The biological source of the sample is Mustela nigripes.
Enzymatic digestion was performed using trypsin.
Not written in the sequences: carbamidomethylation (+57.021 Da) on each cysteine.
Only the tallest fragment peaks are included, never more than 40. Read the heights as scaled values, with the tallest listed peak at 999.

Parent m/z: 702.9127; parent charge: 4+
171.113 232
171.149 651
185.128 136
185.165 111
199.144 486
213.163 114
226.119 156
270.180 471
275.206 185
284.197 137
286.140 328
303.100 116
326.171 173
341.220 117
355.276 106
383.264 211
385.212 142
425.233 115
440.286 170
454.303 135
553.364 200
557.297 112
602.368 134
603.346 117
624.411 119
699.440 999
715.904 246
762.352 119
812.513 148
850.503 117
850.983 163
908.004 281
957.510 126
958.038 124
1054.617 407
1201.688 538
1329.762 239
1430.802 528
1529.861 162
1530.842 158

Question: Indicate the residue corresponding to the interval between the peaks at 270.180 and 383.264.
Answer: The difference is 113.084, which corresponds to leucine or isoleucine (L/I), residue mass 113.084.

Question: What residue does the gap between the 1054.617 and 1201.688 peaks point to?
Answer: Delta = 147.071; match: phenylalanine (F) (residue mass 147.068).

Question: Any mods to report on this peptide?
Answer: No, there is none to report.

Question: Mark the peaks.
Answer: 275.206 [y2], 699.440 [y6], 812.513 [y7], 1054.617 [y9], 1201.688 [y10], 1329.762 [y11], 1430.802 [y12], 715.904 [y12++], 1529.861 [y13], 850.503 [y15++], 908.004 [y16++], 199.144 [b2], 270.180 [b3], 383.264 [b4], 553.364 [b6], 341.220 [y6-H2O++], 171.149 [a2], 171.113 [VA internal], 185.128 [AL internal], 284.197 [VAL internal], 286.140 [AVD internal], 326.171 [PVE internal]

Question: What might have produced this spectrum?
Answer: VVALIGVATAVDGLVTQFNQLPVEVKK
Conf.: very high, 99%

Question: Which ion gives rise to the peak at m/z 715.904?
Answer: That peak, m/z 715.904, is y12++: the last 12 residues (TQFNQLPVEVKK), charge 2+.

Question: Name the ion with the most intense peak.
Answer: The ion observed at m/z 699.440 is y6. It represents the last 6 residues (PVEVKK), charge 1+.

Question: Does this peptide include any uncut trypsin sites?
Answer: Yes: after K26 (1 in all).

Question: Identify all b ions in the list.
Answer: b2, b3, b4 and b6.